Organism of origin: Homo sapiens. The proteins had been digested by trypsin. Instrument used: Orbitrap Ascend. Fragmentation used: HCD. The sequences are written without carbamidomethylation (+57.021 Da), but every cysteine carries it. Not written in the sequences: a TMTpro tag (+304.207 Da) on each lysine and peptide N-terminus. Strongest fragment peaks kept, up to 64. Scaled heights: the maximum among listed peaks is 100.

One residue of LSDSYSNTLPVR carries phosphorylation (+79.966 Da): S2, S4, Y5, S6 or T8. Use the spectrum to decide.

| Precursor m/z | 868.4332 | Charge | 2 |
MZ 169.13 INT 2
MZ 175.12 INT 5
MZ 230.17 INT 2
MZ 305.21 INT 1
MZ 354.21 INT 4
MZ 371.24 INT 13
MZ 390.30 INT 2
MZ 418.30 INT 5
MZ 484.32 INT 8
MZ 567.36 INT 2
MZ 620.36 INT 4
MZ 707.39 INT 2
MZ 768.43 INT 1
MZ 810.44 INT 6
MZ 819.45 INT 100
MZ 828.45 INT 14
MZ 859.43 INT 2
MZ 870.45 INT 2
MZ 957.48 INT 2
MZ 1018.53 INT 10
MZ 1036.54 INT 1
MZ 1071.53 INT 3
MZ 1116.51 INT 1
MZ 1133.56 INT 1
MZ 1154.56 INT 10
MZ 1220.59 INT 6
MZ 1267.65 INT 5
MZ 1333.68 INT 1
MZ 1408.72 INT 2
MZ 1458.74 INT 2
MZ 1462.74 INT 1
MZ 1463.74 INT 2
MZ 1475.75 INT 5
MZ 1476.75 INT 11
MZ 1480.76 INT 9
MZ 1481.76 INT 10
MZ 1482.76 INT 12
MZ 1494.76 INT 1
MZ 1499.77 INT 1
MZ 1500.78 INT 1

LSDSYSNT[+79.9663]LPVR, with T8 as the site. Placement on T8 fits b6 at 957.48 and b7 at 1071.53; placement on S6 does not. The signal assigned to b5 at 870.45, b6 at 957.48 and b7 at 1071.53 is compatible with T8 and not with Y5. The ions b5 at 870.45, b6 at 957.48 and b7 at 1071.53 fit T8 and not S4.

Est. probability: 0.99
Assigned peaks:
mz,ion
175.12,y1
305.21,cleaved tag
354.21,y3-NH3
371.24,y3
390.30,a1
418.30,b1
484.32,y4
567.36,y5-H3PO4
620.36,b3
707.39,b4
768.43,y7-H3PO4
819.45,prec-H3PO4 2+
859.43,prec-H2O 2+
870.45,b5
957.48,b6
1018.53,y9-H3PO4
1071.53,b7
1116.51,y9
1133.56,y10-H3PO4
1154.56,b8-H3PO4
1220.59,y11-H3PO4
1267.65,b9-H3PO4